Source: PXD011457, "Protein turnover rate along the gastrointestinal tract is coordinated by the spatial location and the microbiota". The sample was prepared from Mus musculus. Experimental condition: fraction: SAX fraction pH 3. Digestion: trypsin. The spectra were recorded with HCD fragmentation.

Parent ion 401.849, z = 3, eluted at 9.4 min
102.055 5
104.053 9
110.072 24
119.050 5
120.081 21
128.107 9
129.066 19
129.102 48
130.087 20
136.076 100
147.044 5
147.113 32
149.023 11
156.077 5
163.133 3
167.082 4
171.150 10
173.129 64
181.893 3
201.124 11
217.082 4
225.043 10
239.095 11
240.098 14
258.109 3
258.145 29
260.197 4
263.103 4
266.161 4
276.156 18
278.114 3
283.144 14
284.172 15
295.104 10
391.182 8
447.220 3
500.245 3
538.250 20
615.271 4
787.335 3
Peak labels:
173.129	a2+
129.102	y1-H2O+
147.113	y1+
110.072	Imm-H
130.087	y1-NH3+
284.172	y2+
201.124	b2+
104.053	Imm-M
102.055	Imm-E
266.161	y2-H2O+
615.271	y5+
500.245	y4+
787.335	b7-H2O+
Proposed peptides: {"SIEQMDTDHK": 0.99}
PTMs: none
Formula: C48H78N14O20S
Bonds covered: 5 of 9
Protein: Thyroid hormone receptor interactor 11 (Trip11, B2RY51)
Organism: Mus musculus